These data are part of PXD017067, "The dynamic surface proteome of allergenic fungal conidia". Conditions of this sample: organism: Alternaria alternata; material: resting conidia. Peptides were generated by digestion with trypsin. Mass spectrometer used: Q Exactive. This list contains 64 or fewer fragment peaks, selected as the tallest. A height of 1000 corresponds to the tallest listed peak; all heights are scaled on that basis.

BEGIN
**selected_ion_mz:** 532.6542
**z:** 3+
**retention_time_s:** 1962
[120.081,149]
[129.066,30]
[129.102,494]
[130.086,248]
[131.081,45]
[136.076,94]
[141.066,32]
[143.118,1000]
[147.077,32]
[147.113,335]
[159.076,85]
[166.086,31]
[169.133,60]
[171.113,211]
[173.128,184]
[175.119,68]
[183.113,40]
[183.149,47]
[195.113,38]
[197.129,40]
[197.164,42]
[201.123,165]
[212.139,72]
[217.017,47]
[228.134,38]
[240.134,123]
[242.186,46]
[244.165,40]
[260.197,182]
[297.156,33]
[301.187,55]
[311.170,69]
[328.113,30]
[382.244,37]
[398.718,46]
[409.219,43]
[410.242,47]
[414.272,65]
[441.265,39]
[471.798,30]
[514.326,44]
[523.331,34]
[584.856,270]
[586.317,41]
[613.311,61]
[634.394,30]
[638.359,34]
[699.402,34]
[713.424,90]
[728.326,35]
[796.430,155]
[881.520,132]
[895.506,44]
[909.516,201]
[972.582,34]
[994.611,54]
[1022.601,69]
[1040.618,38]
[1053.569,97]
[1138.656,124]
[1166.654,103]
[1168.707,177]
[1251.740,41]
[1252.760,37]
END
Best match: GIGTVPVGRVETGIIK (almost certain)
Modified residues: none; Calculated mass: 1594.9406 Da; Intensity explained: 65%; Bond coverage: 8 of 15; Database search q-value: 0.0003; Neutral mass: 1594.941 Da; Specificity: one end was not made by the enzyme; Order not fixed by the main ion series: G1-I2, P6-V7, G8-T12, G13-I14
Peak identities:
y1	147.113
y2	260.197
y9	972.582
y11	1168.707
y11++	584.856
y12++	634.394
y14++	713.424
b2	171.113
b3	228.134
b12	1166.654
y1-H2O	129.102
y1-NH3	130.086
y2-H2O	242.186
y5-NH3	514.326
b4-H2O	311.170
b5-H2O	410.242
a2	143.118
a12	1138.656
internal-GT-CO	131.081
internal-GT-H2O	141.066
internal-GT	159.076
internal-VP-CO	169.133
internal-TV-CO	173.128
internal-TV-H2O	183.113
internal-VP	197.129
internal-TV	201.123
internal-PVGRVE	638.359